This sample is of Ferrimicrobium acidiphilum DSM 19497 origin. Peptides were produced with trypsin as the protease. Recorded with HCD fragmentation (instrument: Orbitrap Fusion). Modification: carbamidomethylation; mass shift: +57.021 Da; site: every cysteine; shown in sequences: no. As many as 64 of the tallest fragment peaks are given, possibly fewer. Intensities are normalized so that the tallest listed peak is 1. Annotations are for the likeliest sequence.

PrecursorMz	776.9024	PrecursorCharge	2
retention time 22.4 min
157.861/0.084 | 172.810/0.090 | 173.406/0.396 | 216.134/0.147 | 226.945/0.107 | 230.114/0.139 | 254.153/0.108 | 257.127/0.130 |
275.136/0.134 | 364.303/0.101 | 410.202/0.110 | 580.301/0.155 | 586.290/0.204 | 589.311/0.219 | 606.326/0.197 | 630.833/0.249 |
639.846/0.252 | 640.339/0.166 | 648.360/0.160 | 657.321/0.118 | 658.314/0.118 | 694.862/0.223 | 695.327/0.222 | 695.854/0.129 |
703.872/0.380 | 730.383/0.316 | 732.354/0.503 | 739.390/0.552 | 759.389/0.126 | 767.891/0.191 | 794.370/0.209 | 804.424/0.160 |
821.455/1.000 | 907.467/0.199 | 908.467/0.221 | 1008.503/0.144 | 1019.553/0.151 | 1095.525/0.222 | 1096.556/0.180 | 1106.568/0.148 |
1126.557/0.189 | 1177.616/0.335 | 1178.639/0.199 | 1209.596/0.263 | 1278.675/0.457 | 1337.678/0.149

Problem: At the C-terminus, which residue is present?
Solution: Glycine, G.

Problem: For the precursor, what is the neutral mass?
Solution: 1551.790 Da, the result of (m/z minus 1.00728) times 2.

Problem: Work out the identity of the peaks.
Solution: [(275.136, "y3 +QAG"), (732.354, "y8"), (1126.557, "y12"), (1337.678, "y14 +PN"), (216.134, "b2 +SK"), (821.455, "b8"), (1019.553, "b10 +PT"), (1106.568, "b11 +S"), (1177.616, "b12 +A"), (589.311, "b12++"), (1278.675, "b13 +T"), (639.846, "b13++"), (703.872, "b14++ +Q"), (739.390, "b15++ +A"), (257.127, "y3-H2O"), (410.202, "b4-NH3"), (804.424, "b8-NH3"), (580.301, "b12-H2O++"), (630.833, "b13-H2O++"), (694.862, "b14-H2O++"), (730.383, "b15-H2O++"), (767.891, "p-H2O++"), (230.114, "int(TQ)"), (606.326, "int(PNPPTV)")]

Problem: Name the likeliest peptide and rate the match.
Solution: SKPNPPTVPTSATQAG
Estimated confidence: very high, 99%